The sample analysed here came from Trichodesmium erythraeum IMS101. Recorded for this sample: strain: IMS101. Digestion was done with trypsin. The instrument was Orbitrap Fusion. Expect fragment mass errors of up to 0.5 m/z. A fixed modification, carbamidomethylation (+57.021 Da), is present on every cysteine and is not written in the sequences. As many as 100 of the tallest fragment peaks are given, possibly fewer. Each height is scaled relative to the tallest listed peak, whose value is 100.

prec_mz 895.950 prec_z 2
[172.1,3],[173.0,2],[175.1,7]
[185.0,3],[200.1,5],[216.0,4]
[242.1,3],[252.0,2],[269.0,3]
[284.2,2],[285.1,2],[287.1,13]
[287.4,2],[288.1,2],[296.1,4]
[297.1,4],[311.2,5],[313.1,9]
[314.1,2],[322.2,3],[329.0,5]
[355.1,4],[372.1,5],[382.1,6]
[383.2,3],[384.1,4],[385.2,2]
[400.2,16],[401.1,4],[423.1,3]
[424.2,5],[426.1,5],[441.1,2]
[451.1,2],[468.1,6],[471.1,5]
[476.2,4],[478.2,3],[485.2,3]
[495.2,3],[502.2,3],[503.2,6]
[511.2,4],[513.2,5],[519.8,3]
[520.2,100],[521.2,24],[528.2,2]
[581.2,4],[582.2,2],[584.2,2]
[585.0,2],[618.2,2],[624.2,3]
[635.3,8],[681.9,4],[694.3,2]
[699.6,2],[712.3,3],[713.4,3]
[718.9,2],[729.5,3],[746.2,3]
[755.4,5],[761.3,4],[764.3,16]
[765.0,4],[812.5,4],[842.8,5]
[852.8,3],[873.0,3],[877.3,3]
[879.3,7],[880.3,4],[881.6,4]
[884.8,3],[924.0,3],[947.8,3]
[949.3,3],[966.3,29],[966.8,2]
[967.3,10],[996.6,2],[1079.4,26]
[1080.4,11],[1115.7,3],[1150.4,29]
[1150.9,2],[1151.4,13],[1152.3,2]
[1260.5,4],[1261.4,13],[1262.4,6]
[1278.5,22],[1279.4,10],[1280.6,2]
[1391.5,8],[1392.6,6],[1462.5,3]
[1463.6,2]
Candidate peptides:
#1 LSQALQALSDEDPTFR, probability 99%
Formula: C77H123N21O28
Explained intensity: 65%
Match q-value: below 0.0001
Stretches of unproven order: L1-Q3
Peak assignments: 175.1 y1; 311.2 b3-H2O; 322.2 y2; 329.0 b3; 372.1 a4; 382.1 b4-H2O; 400.2 b4; 401.1 b4 13C; 423.1 y3; 485.2 a5; 495.2 b5-H2O; 502.2 y4-H2O; 503.2 y4-NH3; 513.2 b5; 520.2 y4; 521.2 y4 13C; 618.2 y5-NH3; 624.2 b6-NH3; 635.3 y5; 694.3 b7-H2O; 712.3 b7; 746.2 y6-H2O; 764.3 y6; 879.3 y7; 880.3 y7 13C; 949.3 y8-NH3; 966.3 y8; 1079.4 y9; 1080.4 y9 13C; 1150.4 y10; 1260.5 y11-H2O; 1261.4 y11-NH3; 1262.4 y11-NH3 13C; 1278.5 y11; 1279.4 y11 13C; 1391.5 y12; 1392.6 y12 13C